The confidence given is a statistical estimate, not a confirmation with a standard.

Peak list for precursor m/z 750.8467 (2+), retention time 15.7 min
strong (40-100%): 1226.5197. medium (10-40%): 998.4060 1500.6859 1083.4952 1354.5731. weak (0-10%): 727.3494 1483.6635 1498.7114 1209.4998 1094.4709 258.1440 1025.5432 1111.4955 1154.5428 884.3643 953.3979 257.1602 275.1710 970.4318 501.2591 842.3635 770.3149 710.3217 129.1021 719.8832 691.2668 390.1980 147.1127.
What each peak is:
- 129.1021: y1-H2O
- 147.1127: y1
- 257.1602: y2-H2O
- 258.1440: y2-NH3
- 275.1710: y2
- 390.1980: y3
- 501.2591: y8++
- 770.3149: b6
- 884.3643: b7
- 998.4060: b8
- 1083.4952: a9
- 1094.4709: b9-NH3
- 1111.4955: b9
- 1209.4998: b10-NH3
- 1226.5197: b10
- 1354.5731: b11
- 1500.6859: p
Interpretation: C[Pyro-carbamidomethyl]LQDNRNNLDQK (prob. 70%); alternatively another sequence or form (prob. 30%)
Precursor neutral mass: 1499.679 Da

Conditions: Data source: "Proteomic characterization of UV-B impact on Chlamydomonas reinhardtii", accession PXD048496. Sample organism: Chlamydomonas reinhardtii. Cells disrupted with glass beads; membrane-enriched pellet solubilized in SDS/Laemmli, stacked in NuPAGE gel, in-gel trypsin digestion; nanoLC-MS/MS on a C18 column with 120-min gradient, Q Exactive HF, label-free. Sample details: material: cells, membrane-enriched pellet; treatment: control (UV-B blocked); time: 16 h; medium: High Salt Medium. Digestion enzyme: trypsin. Note that the instrument was Q Exactive HF.